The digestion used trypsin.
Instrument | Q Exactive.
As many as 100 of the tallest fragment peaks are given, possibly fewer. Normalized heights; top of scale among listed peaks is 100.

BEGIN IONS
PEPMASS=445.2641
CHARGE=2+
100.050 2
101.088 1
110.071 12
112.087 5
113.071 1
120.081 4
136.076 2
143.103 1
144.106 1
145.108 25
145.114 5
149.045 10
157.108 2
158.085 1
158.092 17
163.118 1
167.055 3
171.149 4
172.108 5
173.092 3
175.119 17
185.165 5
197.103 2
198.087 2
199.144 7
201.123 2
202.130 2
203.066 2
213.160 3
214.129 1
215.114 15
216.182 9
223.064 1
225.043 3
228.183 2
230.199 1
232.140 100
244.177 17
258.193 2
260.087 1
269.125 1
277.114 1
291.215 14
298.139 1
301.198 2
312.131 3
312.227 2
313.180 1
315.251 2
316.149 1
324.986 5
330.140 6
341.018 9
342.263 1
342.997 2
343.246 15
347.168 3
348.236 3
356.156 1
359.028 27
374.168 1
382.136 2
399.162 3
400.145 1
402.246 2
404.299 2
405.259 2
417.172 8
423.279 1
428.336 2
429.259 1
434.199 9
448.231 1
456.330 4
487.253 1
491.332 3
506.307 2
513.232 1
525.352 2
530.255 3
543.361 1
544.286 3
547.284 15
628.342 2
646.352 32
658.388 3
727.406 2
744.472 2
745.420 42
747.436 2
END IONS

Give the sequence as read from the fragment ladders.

Precursor m/z 445.2641 at 2+ works out to 888.514 Da neutral mass.

From a start of water plus a proton (19.018), the y ions read from the C-terminal end:
y1 175.119: +156.101 = R
y2 232.140: +57.021 = G
y3 347.168: +115.028 = maybe D
y4 434.199: +87.031 = S
y5 547.284: +113.085 = L/I
y6 646.352: +99.068 = V
Final y -> MH+: 243.17 = V with the terminal +144.10

b series, N-terminal end first, starting from the mass of a proton (1.007):
b1 244.177: +243.170 = V with the terminal +144.10
b2 343.246: +99.069 = V
b3 456.330: +113.084 = L/I
b4 543.361: +87.031 = S
b5 658.388: +115.027 = maybe D
Remainder from the last b ion to MH+ minus water: 213.12 = a gap, perhaps G + R, or N + V

These singly charged ions give only part of the sequence: [+144.1021]-VVLS[115.027 Da]GR. L = Leu or Ile.

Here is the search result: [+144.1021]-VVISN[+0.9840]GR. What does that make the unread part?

115.027 Da is N[+0.9840], whose residues add up to 115.027.
The peptide's calculated mass is 888.515 Da.

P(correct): 99%
Peak assignments: 175.119 y1+ +R; 232.140 y2+ +G; 347.168 y3+ +N[+0.9840]; 434.199 y4+ +S; 547.284 y5+ +I; 646.352 y6+ +V; 244.177 b1+ +[+144.1021]-V; 343.246 b2+ +V; 456.330 b3+ +I; 543.361 b4+ +S; 658.388 b5+ +N[+0.9840]; 157.108 y1-H2O+; 158.092 y1-NH3+; 214.129 y2-H2O+; 215.114 y2-NH3+; 330.140 y3-NH3+; 417.172 y4-NH3+; 530.255 y5-NH3+; 628.342 y6-H2O+; 525.352 b4-H2O+; 216.182 a1+; 315.251 a2+; 428.336 a3+; 185.165 int VI-CO; 201.123 int IS; 203.066 int SN[+0.9840]; 213.160 int VI; 260.087 int SN[+0.9840]G; 298.139 int ISN[+0.9840]-H2O; 316.149 int ISN[+0.9840]; 112.087 immonium R-NH3; 145.108 tag ion